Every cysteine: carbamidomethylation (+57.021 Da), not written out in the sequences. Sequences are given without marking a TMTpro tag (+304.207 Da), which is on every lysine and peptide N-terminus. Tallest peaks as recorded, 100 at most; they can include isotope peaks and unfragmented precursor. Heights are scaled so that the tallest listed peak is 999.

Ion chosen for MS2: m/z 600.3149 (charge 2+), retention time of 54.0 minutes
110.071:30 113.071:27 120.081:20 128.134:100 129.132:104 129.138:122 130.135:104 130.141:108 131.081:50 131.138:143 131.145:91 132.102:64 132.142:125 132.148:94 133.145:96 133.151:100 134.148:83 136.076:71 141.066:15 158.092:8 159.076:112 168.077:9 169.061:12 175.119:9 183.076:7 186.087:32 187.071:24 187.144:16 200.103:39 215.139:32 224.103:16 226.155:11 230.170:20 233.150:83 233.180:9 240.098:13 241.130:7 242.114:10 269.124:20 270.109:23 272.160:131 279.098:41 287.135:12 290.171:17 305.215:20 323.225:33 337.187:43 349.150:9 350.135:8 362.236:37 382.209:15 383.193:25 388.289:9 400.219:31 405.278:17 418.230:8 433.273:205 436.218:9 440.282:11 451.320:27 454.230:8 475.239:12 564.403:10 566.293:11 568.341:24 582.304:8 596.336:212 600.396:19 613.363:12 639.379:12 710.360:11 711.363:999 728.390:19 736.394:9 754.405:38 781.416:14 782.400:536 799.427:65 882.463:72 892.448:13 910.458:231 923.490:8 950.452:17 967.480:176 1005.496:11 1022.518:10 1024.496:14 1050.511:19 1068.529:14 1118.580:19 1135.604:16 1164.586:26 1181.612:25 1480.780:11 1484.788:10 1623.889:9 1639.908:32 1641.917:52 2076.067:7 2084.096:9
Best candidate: GAYDAQGTL
Estimated probability: 0.99
Calculated monoisotopic mass: 1198.6155 Da | Precursor mass error: -0.2 ppm | Backbone bonds with an ion: 8 of 8 | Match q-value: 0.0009 | Protein match: Myelin basic protein (Mbp, P02688) | Protein positions: 167-175 | Protein's organism: Rattus norvegicus | Measured neutral mass: 1198.615 Da
Fragment assignments: 128.13 -> reporter ion, 129.13 -> reporter ion, 129.14 -> reporter ion, 130.14 -> reporter ion, 130.14 -> reporter ion, 131.08 -> internal-GT-CO, 131.14 -> reporter ion, 131.15 -> reporter ion, 132.14 -> reporter ion, 132.15 -> reporter ion, 133.15 -> reporter ion, 133.15 -> reporter ion, 134.15 -> reporter ion, 136.08 -> Imm-Y, 141.07 -> internal-GT-H2O, 158.09 -> internal-QG-CO, 159.08 -> internal-GT, 186.09 -> internal-QG, 187.07 -> internal-DA, 200.10 -> internal-AQ, 215.14 -> y2-H2O, 233.15 -> y2, 269.12 -> internal-QGT-H2O, 272.16 -> y3-H2O, 279.10 -> internal-YD, 287.14 -> internal-QGT, 290.17 -> y3, 305.22 -> whole tag, 350.14 -> internal-AYD, 362.24 -> b1, 400.22 -> y4-H2O, 405.28 -> a2, 418.23 -> y4, 433.27 -> b2, 568.34 -> a3, 596.34 -> b3, 711.36 -> b4, 754.41 -> a5, 782.40 -> b5, 882.46 -> a6, 892.45 -> b6-H2O, 910.46 -> b6, 950.45 -> b7-NH3, 967.48 -> b7, 1050.51 -> b8-H2O, 1068.53 -> b8

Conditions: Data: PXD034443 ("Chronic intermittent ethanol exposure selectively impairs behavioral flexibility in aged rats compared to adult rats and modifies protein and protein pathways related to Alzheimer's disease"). Source species: Rattus norvegicus. Sample details: material: hippocampus; time: aged (70 weeks old at start); tmt mix: ethanol gavage and water gavage rats; fraction: 14. Proteolysis: trypsin. Measurements were performed with Q Exactive HF as the instrument.